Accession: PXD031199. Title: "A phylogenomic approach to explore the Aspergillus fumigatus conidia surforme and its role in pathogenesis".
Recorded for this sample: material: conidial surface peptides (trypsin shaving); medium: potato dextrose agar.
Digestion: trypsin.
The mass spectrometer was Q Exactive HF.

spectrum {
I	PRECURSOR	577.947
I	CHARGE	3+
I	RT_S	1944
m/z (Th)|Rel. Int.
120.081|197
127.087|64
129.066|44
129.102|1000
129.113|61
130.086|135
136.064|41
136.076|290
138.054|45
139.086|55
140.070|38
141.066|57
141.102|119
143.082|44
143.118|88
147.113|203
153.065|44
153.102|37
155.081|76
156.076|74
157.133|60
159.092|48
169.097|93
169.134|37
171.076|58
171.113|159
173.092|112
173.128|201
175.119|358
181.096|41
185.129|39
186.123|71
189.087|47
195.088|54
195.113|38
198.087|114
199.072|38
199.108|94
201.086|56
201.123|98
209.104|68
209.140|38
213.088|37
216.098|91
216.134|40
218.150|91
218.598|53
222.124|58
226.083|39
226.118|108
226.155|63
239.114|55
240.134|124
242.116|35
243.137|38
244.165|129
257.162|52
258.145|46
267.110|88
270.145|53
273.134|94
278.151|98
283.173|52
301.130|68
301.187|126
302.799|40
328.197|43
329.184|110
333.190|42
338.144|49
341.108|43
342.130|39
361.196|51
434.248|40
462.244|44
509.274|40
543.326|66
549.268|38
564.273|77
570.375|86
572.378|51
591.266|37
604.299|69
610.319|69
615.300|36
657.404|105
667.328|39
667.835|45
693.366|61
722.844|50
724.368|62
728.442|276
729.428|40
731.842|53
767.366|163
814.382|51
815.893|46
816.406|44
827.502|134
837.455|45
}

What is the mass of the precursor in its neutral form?
The neutral mass is 1730.819 Da, from (m/z − 1.00728) × 3.

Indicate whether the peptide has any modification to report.
Negative.

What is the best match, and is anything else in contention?
TPAENEELQRYPER
How sure: secure

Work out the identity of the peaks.
y(1) 175.119, y(4) 564.273, y(10) 2+ 667.328, y(11) 2+ 731.842, y(12) 2+ 767.366, y(13) 2+ 815.893, b(2) 199.108, b(3) 270.145, y(11)-H2O 2+ 722.844, b(2)-H2O 181.096, a(2) 171.113, R immonium 129.113, Y immonium 136.076, y(10) 2+ isotope 667.835
Likely interfering peptide: GTGLVASPAVKR [z=2] - b(3) 216.098, b(4) 329.184, y(5) 570.375, y(6) 657.404, y(7) 728.442